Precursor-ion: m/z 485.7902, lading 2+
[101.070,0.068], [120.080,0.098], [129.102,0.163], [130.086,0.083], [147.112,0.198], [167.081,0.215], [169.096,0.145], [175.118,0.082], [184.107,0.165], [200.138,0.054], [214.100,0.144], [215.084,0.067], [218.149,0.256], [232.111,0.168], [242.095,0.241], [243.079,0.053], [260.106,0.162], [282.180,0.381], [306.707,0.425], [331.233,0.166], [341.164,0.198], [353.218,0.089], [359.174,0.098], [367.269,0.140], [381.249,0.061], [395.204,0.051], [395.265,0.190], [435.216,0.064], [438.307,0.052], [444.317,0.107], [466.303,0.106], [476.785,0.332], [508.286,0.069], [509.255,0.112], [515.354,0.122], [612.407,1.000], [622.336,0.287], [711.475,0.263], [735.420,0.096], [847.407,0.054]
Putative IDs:
#1 QMVPALIAK (confidence 0.99)
Modifications: none
Elemental formula: C44H79N11O11S
Monoisotopic mass: 969.5681 Da
Share of listed intensity explained: 81%
Bonds covered: 7 of 8
Precursor neutral mass: 969.566 Da
Termini: one end was not made by the enzyme
Ions assigned:
y6: 612.407
y6 2+: 306.707
int. PAL: 282.180
p-H2O 2+: 476.785
b6-H2O: 622.336
y7: 711.475
y2: 218.149
b2-H2O: 242.095
b3-H2O: 341.164
y1: 147.112
int. PALI: 395.265
a2: 232.111
y3: 331.233
y1-H2O: 129.102
b2: 260.106
int. PA: 169.096
y5: 515.354
b5-H2O: 509.255
y4: 444.317
int. PALIA: 466.303
b3: 359.174
b7-H2O: 735.420
y1-NH3: 130.086
a1: 101.070
int. VPAL: 381.249
y2-H2O: 200.138
b2-NH3: 243.079

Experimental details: The origin of the sample is Homo sapiens. For digestion, trypsin was used. For these measurements the instrument was Orbitrap Fusion Lumos.